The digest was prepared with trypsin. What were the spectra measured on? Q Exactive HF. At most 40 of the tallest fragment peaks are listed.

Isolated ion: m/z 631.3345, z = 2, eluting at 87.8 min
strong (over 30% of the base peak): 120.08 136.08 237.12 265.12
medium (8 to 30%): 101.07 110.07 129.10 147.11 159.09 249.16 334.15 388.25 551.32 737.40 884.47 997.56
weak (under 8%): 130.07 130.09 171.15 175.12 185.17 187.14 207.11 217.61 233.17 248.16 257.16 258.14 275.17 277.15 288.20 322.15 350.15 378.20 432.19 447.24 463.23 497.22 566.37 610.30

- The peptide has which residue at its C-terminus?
  Lysine, symbol K.

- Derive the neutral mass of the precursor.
  1260.654 Da, obtained as 2 × (m/z − 1.00728).

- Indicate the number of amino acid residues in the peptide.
  Residues: 9.

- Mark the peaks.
  237.12: a2
265.12: b2
136.08: imm Y
120.08: imm F
129.10: y1-H2O
884.47: y6
159.09: imm W
147.11: y1
101.07: imm Q
249.16: int(YL-CO)
388.25: y3
334.15: int(WF)
130.09: y1-NH3
277.15: int(YL)
378.20: b3
275.17: y2
497.22: int(YWF)
258.14: y2-NH3
447.24: int(WFL)
350.15: int(YW)
322.15: int(YW-CO)
257.16: y2-H2O
610.30: int(LYWF)
463.23: int(LYW)

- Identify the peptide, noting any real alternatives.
  TYLYWFLQK
Probability correct: 99%
Lower-ranked matches: none